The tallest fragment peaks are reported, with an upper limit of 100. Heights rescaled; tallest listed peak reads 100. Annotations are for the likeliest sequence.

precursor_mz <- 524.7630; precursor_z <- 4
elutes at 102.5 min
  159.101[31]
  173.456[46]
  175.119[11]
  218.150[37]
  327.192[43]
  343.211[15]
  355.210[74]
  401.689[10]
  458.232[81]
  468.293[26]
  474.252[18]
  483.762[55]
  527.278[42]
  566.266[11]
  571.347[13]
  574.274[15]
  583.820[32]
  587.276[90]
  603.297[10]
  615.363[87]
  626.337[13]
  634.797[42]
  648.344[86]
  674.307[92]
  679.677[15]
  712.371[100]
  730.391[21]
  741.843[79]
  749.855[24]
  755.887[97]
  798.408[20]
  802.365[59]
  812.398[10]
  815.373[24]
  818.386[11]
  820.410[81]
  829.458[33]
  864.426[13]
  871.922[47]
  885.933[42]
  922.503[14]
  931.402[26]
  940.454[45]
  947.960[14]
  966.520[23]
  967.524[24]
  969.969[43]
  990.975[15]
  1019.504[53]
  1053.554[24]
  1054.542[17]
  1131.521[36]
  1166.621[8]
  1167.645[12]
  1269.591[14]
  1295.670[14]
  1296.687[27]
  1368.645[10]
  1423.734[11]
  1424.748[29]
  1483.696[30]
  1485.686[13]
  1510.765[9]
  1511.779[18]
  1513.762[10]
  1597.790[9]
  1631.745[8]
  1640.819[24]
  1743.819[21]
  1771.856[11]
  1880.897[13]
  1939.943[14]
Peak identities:
175.119 → y1
343.211 → y3
474.252 → y4
603.297 → y5
818.386 → y7
159.101 → z1
327.192 → z3
458.232 → z4
587.276 → z5
674.307 → z6
802.365 → z7
401.689 → z7(2+)
931.402 → z8
1131.521 → z10
566.266 → z10(2+)
634.797 → z11(2+)
741.843 → z13(2+)
815.373 → z14(2+)
871.922 → z15(2+)
940.454 → z16(2+)
990.975 → z17(2+)
218.150 → c2
355.210 → c3
468.293 → c4
615.363 → c5
730.391 → c6
829.458 → c7
966.520 → c8
483.762 → c8(2+)
1053.554 → c9
527.278 → c9(2+)
583.820 → c10(2+)
1295.670 → c11
648.344 → c11(2+)
1423.734 → c12
712.371 → c12(2+)
1510.765 → c13
755.887 → c13(2+)
820.410 → c14(2+)
885.933 → c15(2+)
969.969 → c17(2+)
1269.591 → z11+H
1483.696 → z13+H
1880.897 → z16+H
967.524 → c8 13C
Top hit: VTHLFDVHSLEQSEMAPR, probability 99%
Mods: none; Molecular formula: C91H142N26O29S; Error: +3.4 ppm; Cleavages seen: 16 of 17; Taxon: Mus musculus; Measured neutral mass: 2095.023 Da; Residues whose order the peaks leave open: A16-P17

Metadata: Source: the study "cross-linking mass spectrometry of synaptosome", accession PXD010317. This sample is of Mus musculus origin. Synaptosomes/microsomes isolated by sucrose-gradient centrifugation, cross-linked with 1 mM DSSO, reduced, alkylated, Lys-C/trypsin digested, SCX fractionated; C18 reversed-phase LC on Orbitrap with CID-MS2-MS3-ETD-MS2 acquisition. Sample details: run type: fraction series; strain: C57BL/6; material: cerebellum; extract: synaptosome fraction; treatment: DSSO cross-linking; fraction: SCX fraction 19. Digestion: trypsin. Instrument: LTQ Orbitrap Elite; fragmentation: ETD.